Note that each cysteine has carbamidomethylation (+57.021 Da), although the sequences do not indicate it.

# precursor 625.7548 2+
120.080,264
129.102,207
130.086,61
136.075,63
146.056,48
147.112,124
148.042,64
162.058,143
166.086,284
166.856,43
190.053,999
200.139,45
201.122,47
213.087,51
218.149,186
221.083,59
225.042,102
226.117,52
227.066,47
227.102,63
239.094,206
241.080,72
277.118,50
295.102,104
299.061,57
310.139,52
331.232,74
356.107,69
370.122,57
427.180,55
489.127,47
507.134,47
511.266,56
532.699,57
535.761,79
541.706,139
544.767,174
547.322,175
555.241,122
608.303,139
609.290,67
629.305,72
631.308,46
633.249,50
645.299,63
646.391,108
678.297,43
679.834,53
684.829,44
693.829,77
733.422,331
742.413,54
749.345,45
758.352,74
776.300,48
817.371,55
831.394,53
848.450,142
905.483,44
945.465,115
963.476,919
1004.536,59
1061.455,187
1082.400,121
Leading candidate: [Acetyl]-M[Oxidation]DDSVS[Phospho]FIAK - near certain, 99%
Monoisotopic mass: 1249.4938 Da
Precursor error: +1.0 ppm
Bond coverage: 7 of 9
Measured neutral mass: 1249.495 Da
Fragment ions: [(120.080, "imm(F)"), (129.102, "y1-H2O"), (130.086, "y1-NH3"), (147.112, "y1"), (162.058, "a1"), (190.053, "b1"), (200.139, "y2-H2O"), (201.122, "y2-NH3"), (218.149, "y2"), (241.080, "b2-CH4SO"), (331.232, "y3"), (356.107, "b3-CH4SO"), (489.127, "b4-H2O"), (507.134, "b4"), (547.322, "y5-H3PO4"), (645.299, "y5"), (646.391, "y6-H3PO4"), (733.422, "y7-H3PO4"), (831.394, "y7"), (848.450, "y8-H3PO4"), (963.476, "y9-H3PO4"), (1061.455, "y9")]

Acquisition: Species in the dataset: Saccharomyces cerevisiae and Homo sapiens. These spectra were measured on Orbitrap Fusion Lumos.